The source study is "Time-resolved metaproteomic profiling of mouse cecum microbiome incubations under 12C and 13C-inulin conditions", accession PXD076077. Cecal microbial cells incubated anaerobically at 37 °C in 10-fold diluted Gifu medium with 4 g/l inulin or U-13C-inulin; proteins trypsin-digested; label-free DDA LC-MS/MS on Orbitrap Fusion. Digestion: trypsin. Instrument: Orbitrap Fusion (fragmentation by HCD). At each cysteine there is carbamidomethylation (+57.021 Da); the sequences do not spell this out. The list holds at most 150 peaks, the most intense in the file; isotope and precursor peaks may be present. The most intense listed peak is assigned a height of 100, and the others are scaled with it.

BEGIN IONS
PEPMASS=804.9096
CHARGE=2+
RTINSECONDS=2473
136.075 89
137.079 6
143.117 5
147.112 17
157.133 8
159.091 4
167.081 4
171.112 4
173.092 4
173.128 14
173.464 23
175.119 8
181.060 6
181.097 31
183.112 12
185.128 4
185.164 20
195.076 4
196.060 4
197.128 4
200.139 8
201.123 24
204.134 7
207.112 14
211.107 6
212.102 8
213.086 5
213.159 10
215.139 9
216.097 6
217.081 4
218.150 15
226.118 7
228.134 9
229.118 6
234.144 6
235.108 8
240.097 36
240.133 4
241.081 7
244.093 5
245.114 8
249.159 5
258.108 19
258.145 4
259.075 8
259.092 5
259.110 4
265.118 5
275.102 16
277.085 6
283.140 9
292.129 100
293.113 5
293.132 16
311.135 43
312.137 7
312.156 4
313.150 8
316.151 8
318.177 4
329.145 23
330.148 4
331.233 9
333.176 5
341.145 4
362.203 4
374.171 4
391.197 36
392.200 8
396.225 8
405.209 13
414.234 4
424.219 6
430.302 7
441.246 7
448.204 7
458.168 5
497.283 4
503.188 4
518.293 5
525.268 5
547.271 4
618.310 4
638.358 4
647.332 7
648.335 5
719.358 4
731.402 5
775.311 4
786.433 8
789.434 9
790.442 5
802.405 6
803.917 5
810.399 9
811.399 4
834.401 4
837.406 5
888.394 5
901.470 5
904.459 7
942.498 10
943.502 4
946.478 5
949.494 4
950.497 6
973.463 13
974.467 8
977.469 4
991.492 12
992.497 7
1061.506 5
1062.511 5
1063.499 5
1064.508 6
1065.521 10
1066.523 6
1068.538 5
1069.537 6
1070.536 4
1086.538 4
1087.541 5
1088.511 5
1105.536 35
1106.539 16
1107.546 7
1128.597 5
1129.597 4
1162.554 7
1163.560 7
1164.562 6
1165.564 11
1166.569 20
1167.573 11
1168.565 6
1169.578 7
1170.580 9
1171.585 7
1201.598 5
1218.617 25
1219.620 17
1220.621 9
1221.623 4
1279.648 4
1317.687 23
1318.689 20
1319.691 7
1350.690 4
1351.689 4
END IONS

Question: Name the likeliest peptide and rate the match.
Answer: YQLINSDTEDVLAK
Probability: 99%

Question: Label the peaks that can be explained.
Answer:
ion	m/z
immonium Y	136.075
immonium Y M+1	137.079
y1	147.112
y2-H2O	200.139
y2-NH3	201.123
y2	218.150
b2-NH3	275.102
b2	292.129
b2 M+1	293.132
y3	331.233
b3	405.209
y4	430.302
b4	518.293
b7	834.401
y9	977.469
y12	1317.687
y12 M+1	1318.689
y12 M+2	1319.691